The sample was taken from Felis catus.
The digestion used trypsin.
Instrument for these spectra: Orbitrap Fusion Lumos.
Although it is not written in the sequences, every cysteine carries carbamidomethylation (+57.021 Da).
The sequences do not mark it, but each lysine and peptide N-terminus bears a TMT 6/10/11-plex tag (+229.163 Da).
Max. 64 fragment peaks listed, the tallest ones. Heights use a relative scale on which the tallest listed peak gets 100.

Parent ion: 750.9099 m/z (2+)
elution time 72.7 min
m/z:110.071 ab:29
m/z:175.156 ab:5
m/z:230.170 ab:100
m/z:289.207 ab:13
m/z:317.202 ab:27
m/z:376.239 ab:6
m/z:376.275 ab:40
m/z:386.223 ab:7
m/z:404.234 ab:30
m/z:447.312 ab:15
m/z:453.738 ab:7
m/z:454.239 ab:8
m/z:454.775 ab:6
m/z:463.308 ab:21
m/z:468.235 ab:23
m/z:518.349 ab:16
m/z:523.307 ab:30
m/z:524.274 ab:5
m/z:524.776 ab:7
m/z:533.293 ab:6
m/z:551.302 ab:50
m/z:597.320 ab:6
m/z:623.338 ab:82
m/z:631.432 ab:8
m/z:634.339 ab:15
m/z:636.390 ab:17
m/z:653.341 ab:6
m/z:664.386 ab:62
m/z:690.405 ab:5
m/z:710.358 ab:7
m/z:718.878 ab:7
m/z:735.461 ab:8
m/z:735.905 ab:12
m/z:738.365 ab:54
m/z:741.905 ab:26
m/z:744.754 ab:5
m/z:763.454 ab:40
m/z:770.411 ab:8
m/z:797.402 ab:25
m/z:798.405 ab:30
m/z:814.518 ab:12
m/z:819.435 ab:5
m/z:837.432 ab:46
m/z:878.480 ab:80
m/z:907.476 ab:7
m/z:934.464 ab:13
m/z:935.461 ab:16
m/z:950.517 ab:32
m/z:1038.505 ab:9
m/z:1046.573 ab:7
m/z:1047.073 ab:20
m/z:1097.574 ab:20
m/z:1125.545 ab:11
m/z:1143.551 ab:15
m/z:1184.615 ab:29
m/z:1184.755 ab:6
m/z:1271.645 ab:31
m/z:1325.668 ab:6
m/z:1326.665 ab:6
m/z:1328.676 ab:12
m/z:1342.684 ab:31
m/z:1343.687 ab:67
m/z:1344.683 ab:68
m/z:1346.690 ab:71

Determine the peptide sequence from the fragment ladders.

With a charge of 2+, the precursor at m/z 750.9099 amounts to 1499.805 Da as a neutral molecule.

y series, read from the C-terminus, starting from water plus a proton (19.018):
y1 376.275: +357.257 = K(+229.16)
y2 463.308: +87.033 = S
y3 623.338: +160.030 = C(+57.02)
y4 738.365: +115.027 = D
y5 837.432: +99.067 = V
y6 950.517: +113.085 = L/I
y7 1097.574: +147.057 = F
y8 1184.615: +87.041 = S
From: last y ion; to: whole peptide (MH+); difference: 316.20 = S with the terminal +229.16

For the b series, read from the N-terminus and start from a proton (1.007):
b1 317.202: +316.195 = S with the terminal +229.16
b2 404.234: +87.032 = S
b3 551.302: +147.068 = F
b4 664.386: +113.084 = L/I
b5 763.454: +99.068 = V
b6 878.480: +115.026 = D
b7 1038.505: +160.025 = C(+57.02)
b8 1125.545: +87.040 = S
End of the b ladder to MH+ - H2O: 357.26 = K(+229.16)

Result: SSFLVDCSK, 1499.806 Da (calculated). The steps do not tell L from I, so the letters chosen there are not shown by the ladders.

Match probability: 99%
Matched peaks: 230.17 [intact tag]; 623.34 [y3]; 878.48 [b6]; 664.39 [b4]; 738.37 [y4]; 551.30 [b3]; 837.43 [y5]; 763.45 [b5]; 376.28 [y1]; 950.52 [y6]; 404.23 [b2]; 523.31 [a3]; 1184.62 [y8]; 317.20 [b1]; 741.91 [precursor-H2O++]; 463.31 [y2]; 1097.57 [y7]; 636.39 [a4]; 289.21 [a1]; 1125.55 [b8]; 1038.51 [b7]; 735.46 [a5]; 386.22 [b2-H2O]; 533.29 [b3-H2O]; 376.24 [a2]
Probably co-isolated: FQEYHIQQNEALAAK [z=3] - 447.31 [y2]; 518.35 [y3]; 631.43 [y4]; 634.34 [b3]; 797.40 [b4]; 934.46 [b5]